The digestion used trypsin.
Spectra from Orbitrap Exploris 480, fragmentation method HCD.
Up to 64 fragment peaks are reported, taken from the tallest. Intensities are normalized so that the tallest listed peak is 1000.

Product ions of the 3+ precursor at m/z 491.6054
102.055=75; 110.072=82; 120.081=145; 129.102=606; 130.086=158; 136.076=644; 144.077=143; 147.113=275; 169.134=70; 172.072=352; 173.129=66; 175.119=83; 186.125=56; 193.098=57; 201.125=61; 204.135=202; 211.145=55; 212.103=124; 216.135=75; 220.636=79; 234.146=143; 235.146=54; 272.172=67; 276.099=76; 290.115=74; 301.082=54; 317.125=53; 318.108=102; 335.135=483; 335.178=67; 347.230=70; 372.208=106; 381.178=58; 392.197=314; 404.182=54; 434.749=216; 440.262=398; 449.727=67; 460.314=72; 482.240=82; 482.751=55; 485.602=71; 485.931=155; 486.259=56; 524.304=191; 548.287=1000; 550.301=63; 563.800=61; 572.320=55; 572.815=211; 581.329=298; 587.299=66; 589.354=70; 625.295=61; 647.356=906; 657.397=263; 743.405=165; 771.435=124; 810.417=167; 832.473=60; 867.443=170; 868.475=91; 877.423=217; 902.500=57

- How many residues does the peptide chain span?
  The peptide is 13 residues long.

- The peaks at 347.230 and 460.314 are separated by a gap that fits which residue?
  Delta = 113.084; match: leucine or isoleucine (L/I) (residue mass 113.084).

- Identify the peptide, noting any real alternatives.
  (pyro)-QSLNSKDKELLSK, probability 99%

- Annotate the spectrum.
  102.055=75 [imm(E)]; 110.072=82 [unassigned]; 120.081=145 [unassigned]; 129.102=606 [y1-18]; 130.086=158 [y1-17]; 136.076=644 [unassigned]; 144.077=143 [unassigned]; 147.113=275 [y1]; 169.134=70 [unassigned]; 172.072=352 [unassigned]; 173.129=66 [unassigned]; 175.119=83 [unassigned]; 186.125=56 [unassigned]; 193.098=57 [unassigned]; 201.125=61 [unassigned]; 204.135=202 [unassigned]; 211.145=55 [unassigned]; 212.103=124 [unassigned]; 216.135=75 [y2-18]; 220.636=79 [unassigned]; 234.146=143 [y2]; 235.146=54 [unassigned]; 272.172=67 [unassigned]; 276.099=76 [unassigned]; 290.115=74 [unassigned]; 301.082=54 [unassigned]; 317.125=53 [unassigned]; 318.108=102 [unassigned]; 335.135=483 [unassigned]; 335.178=67 [unassigned]; 347.230=70 [y3]; 372.208=106 [unassigned]; 381.178=58 [unassigned]; 392.197=314 [unassigned]; 404.182=54 [unassigned]; 434.749=216 [unassigned]; 440.262=398 [unassigned]; 449.727=67 [unassigned]; 460.314=72 [y4]; 482.240=82 [unassigned]; 482.751=55 [unassigned]; 485.602=71 [parent-18^3]; 485.931=155 [parent-17^3]; 486.259=56 [unassigned]; 524.304=191 [y9^2]; 548.287=1000 [unassigned]; 550.301=63 [unassigned]; 563.800=61 [unassigned]; 572.320=55 [unassigned]; 572.815=211 [y10-17^2]; 581.329=298 [y10^2]; 587.299=66 [unassigned]; 589.354=70 [y5]; 625.295=61 [unassigned]; 647.356=906 [unassigned]; 657.397=263 [unassigned]; 743.405=165 [unassigned]; 771.435=124 [unassigned]; 810.417=167 [unassigned]; 832.473=60 [y7]; 867.443=170 [unassigned]; 868.475=91 [unassigned]; 877.423=217 [unassigned]; 902.500=57 [unassigned]
Further peaks fit a co-eluting peptide: NGYVGVGMGK, 2+, precursor 491.25. Ions: b2 at 172.07, y2 at 204.14, b3 at 335.14, y3 at 335.18, y4 at 392.20, y6 at 548.29, y7 at 647.36, y8 at 810.42, y9 at 867.44